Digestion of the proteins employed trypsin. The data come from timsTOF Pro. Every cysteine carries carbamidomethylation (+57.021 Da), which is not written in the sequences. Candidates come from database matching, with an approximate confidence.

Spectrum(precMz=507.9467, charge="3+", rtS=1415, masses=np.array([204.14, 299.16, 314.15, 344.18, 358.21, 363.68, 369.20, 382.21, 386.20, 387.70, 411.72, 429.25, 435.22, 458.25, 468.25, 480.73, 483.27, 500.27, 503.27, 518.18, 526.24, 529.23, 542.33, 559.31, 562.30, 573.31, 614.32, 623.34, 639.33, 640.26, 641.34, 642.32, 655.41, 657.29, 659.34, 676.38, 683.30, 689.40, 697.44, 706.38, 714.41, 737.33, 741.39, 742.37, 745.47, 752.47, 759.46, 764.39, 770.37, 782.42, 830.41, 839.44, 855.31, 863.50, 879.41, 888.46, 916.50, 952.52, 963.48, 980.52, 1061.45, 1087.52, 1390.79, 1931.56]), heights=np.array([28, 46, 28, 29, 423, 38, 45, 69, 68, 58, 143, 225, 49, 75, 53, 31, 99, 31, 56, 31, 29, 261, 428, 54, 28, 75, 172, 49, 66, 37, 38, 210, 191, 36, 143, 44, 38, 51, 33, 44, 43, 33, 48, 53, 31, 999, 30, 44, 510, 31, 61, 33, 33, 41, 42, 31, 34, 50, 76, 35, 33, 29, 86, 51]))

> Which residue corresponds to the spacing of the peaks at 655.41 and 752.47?
Subtraction gives 97.06, which matches the residue mass of proline (P) (97.05).

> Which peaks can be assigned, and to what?
204.14 = y2 +GK; 358.21 = y4 +PG; 429.25 = y5 +A; 542.33 = y6 +L; 655.41 = y7 +L; 752.47 = y8 +P; 1390.79 = y13; 529.23 = b4; 642.32 = b5 +I; 770.37 = b6 +Q; 980.52 = b8 +PL; 863.50 = y9-NH3; 963.48 = b8-NH3; 614.32 = a5; 952.52 = a8

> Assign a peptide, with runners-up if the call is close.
{"MLHM(ox)IQPLLAPGGK": "85%", "M(ox)LHMIQPLLAPGGK": "15%"}
Positional isomers that this scan does not fully resolve.

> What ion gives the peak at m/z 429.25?
At m/z 429.25 the ion is y5, which denotes the last 5 residues (APGGK), charge 1+.

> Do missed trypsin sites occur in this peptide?
Zero.